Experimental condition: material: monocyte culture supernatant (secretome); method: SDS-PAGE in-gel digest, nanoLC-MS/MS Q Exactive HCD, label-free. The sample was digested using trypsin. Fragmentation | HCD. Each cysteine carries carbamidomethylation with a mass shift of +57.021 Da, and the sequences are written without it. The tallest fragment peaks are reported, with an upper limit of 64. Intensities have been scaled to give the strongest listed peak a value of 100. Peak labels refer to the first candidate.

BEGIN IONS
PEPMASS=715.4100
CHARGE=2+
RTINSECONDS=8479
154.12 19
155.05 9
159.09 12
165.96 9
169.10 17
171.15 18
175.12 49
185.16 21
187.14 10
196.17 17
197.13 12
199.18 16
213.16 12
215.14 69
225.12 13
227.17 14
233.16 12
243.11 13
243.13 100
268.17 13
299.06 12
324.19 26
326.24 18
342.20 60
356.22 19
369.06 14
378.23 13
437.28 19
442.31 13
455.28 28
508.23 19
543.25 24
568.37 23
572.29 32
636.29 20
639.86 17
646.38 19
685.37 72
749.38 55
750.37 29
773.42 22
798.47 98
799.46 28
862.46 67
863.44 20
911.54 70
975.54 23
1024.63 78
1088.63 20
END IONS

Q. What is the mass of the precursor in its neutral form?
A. Taking the proton mass 1.00728 off the m/z and then multiplying by 2 gives 1428.805 Da.

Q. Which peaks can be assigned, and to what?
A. 175.12 (y1) | 508.23 (y3) | 636.29 (y4) | 749.38 (y5) | 862.46 (y6) | 975.54 (y7) | 1088.63 (y8) | 243.13 (b2) | 342.20 (b3) | 455.28 (b4) | 568.37 (b5) | 572.29 (y4-CH4SO) | 798.47 (y6-CH4SO) | 911.54 (y7-CH4SO) | 1024.63 (y8-CH4SO) | 225.12 (b2-H2O) | 324.19 (b3-H2O) | 437.28 (b4-H2O) | 215.14 (a2) | 185.16 (internal LV-CO) | 199.18 (internal LL-CO) | 213.16 (internal LV) | 227.17 (internal LL) | 326.24 (internal LVL) | 159.09 (immonium W)

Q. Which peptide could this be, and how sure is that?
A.
1) ELVLLLLQWM(ox)R: strong, 90%

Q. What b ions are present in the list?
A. b2, b3, b4 and b5.

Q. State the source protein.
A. Plectin (PLEC, Q15149), residues 423 to 433.

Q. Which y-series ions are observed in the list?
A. y1, y3, y4, y5, y6, y7 and y8.